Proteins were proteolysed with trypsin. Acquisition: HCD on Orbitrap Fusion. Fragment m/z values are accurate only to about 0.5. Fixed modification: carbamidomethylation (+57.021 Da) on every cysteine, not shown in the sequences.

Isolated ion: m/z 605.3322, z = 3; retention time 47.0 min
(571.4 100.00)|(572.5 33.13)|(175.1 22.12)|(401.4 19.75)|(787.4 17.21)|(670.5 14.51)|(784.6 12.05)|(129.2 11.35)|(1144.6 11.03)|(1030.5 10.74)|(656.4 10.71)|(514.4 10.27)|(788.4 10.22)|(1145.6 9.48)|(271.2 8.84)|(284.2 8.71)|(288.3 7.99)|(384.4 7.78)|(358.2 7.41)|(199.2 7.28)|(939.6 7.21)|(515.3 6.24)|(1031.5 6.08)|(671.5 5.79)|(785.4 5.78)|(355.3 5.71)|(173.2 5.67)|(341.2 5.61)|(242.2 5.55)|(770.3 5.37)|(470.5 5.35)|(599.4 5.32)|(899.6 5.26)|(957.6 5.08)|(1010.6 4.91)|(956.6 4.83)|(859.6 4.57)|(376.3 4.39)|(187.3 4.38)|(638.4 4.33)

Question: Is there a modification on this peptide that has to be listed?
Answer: Negative.

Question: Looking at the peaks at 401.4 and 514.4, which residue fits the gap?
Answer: Measured gap 113.0 versus residue mass 113.1: a match to leucine or isoleucine (L/I).

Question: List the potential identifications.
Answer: KLLDEGMAGDNVGLLLR
Certainty: 0.99

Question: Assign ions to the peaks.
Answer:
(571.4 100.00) y5|(572.5 33.13) y5 isotope|(175.1 22.12) y1|(401.4 19.75) y3|(787.4 17.21) b7|(670.5 14.51) y6|(784.6 12.05) y7|(129.2 11.35) unknown|(1144.6 11.03) b11|(1030.5 10.74) b10|(656.4 10.71) b6|(514.4 10.27) y4|(788.4 10.22) b7 isotope|(1145.6 9.48) b11 isotope|(271.2 8.84) y2-NH3|(284.2 8.71) unknown|(288.3 7.99) y2|(384.4 7.78) y3-NH3|(358.2 7.41) unknown|(199.2 7.28) unknown|(939.6 7.21) y9-NH3|(515.3 6.24) unknown|(1031.5 6.08) b10 isotope|(671.5 5.79) y6 isotope|(785.4 5.78) unknown|(355.3 5.71) b3|(173.2 5.67) unknown|(341.2 5.61) unknown|(242.2 5.55) b2|(770.3 5.37) unknown|(470.5 5.35) unknown|(599.4 5.32) b5|(899.6 5.26) y8|(957.6 5.08) unknown|(1010.6 4.91) y10-NH3|(956.6 4.83) y9|(859.6 4.57) unknown|(376.3 4.39) unknown|(187.3 4.38) unknown|(638.4 4.33) b6-H2O

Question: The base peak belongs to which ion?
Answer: m/z 571.4 is due to y5, that is, the last 5 residues (GLLLR), charge 1+.